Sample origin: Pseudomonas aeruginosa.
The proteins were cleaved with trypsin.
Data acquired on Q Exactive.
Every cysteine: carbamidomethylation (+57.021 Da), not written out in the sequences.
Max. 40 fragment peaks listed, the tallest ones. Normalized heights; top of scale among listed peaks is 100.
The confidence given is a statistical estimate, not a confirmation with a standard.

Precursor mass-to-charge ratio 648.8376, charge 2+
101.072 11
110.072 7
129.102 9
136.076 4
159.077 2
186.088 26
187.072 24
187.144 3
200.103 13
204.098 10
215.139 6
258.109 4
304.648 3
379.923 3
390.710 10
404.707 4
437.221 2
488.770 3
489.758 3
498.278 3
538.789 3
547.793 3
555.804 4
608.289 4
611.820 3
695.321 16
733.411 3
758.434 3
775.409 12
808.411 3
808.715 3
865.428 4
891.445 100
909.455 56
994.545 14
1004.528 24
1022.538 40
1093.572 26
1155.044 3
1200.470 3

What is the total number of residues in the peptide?
It contains 12 residues.

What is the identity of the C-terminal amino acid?
Glycine, i.e. G.

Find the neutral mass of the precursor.
1295.661 Da. Working: subtract the proton mass 1.00728 from the m/z, then multiply by 2.

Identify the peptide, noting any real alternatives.
DAQRHSLTLAQG, 99%

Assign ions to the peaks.
101.072 (imm Q), 110.072 (imm H), 159.077 (a_2), 186.088 (y_2-H2O), 187.072 (b_2), 187.144 (internal LT-CO), 200.103 (internal AQ), 204.098 (y_2), 215.139 (internal LT), 258.109 (y_3-NH3), 404.707 (b_7²⁺), 555.804 (y_10²⁺), 608.289 (b_5), 695.321 (b_6), 808.411 (b_7), 891.445 (b_8-H2O), 909.455 (b_8), 994.545 (a_9), 1004.528 (b_9-H2O), 1022.538 (b_9), 1093.572 (b_10)

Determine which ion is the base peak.
It is b_8-H2O at m/z 891.445: the first 8 residues (DAQRHSLT), charge 1+ after loss of water.

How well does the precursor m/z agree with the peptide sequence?
The mass error is +1.9 ppm, as the calculated m/z is 648.8364.

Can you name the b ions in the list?
b2, b5, b6, b7, b8, b9 and b10.